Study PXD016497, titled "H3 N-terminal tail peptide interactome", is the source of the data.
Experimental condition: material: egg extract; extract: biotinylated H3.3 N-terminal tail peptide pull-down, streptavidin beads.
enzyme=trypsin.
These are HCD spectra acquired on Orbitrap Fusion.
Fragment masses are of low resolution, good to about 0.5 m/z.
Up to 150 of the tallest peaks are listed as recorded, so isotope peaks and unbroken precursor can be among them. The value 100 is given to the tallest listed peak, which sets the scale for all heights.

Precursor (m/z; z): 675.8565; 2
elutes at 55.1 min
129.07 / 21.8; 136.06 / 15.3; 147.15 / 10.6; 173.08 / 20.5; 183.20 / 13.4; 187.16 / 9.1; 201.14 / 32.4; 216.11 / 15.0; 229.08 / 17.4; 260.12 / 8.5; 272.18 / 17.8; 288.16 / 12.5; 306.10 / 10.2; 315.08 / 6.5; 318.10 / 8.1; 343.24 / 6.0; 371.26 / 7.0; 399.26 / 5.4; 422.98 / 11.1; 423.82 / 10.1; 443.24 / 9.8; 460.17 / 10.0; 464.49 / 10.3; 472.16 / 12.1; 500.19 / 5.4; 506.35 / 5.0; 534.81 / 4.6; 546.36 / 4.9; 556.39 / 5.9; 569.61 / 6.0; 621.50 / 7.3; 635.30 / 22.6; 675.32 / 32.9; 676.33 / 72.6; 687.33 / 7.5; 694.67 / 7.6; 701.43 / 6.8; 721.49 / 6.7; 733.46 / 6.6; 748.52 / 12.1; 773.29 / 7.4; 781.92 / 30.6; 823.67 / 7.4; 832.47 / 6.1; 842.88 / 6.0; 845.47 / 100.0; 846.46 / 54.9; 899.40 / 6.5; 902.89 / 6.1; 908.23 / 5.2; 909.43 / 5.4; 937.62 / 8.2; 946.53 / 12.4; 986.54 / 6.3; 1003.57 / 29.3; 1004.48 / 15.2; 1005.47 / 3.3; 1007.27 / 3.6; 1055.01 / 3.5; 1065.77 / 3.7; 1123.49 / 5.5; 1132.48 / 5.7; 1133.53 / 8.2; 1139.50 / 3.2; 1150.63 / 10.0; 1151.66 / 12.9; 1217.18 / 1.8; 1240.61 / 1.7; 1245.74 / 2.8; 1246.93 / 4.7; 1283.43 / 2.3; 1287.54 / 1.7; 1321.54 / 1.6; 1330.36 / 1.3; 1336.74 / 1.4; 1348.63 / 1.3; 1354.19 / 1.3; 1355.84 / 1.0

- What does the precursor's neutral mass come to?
  Applying (m/z − 1.00728) × 2 yields 1349.698 Da.

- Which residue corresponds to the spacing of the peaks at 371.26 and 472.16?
  A gap of 100.90 fits threonine (T), residue mass 101.05.

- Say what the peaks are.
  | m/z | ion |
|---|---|
| 136.06 | imm. Y |
| 173.08 | a2 |
| 183.20 | b2-H2O |
| 201.14 | b2 |
| 272.18 | y2 |
| 371.26 | y3 |
| 472.16 | y4 |
| 506.35 | b5 |
| 635.30 | y5 |
| 748.52 | y6 |
| 845.47 | y7 |
| 846.46 | y7 13C |
| 946.53 | y8 |
| 986.54 | y9-NH3 |
| 1003.57 | y9 |
| 1004.48 | y9 13C |
| 1133.53 | y10-NH3 |
| 1150.63 | y10 |

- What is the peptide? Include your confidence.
  AEFGTPIYTVPR
Reliability: very high, 99%

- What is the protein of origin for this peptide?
  Trans-1,2-dihydrobenzene-1,2-diol dehydrogenase (dhdh, Q6DKE0), residues 152 to 163.

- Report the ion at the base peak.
  m/z 845.47 = y7; the last 7 residues (PIYTVPR), charge 1+.